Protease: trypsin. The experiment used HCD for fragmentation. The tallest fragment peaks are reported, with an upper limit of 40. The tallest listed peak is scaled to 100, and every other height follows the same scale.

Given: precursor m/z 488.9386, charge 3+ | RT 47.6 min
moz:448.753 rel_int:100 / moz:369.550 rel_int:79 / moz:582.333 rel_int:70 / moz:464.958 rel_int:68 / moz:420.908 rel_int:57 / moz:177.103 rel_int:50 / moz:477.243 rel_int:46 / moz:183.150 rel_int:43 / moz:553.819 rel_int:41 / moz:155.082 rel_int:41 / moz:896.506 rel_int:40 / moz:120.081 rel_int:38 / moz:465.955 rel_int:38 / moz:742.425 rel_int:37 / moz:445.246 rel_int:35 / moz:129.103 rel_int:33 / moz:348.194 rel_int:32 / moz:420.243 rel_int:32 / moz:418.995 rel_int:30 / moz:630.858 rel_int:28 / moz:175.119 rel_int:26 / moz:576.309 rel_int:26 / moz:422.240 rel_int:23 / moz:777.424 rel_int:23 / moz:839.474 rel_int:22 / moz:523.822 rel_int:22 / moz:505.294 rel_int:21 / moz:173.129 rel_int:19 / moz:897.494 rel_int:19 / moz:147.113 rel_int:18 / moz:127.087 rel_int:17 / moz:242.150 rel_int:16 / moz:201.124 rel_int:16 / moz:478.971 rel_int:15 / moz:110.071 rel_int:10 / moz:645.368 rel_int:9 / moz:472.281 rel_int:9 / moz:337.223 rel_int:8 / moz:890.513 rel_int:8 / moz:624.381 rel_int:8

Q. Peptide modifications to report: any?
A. No.

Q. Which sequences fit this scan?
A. {"GFPGPIGPPGLKGDR": "very high"}

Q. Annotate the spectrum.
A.
448.753 → y9^2
582.333 → y12^2
420.908 → y13^3
177.103 → a2
553.819 → y11^2
155.082 → int PG
896.506 → y9
120.081 → immonium F
742.425 → y7
420.243 → y8^2
630.858 → y13^2
175.119 → y1
422.240 → int PGPIG
839.474 → y8
505.294 → y10^2
127.087 → int PG-CO
645.368 → y6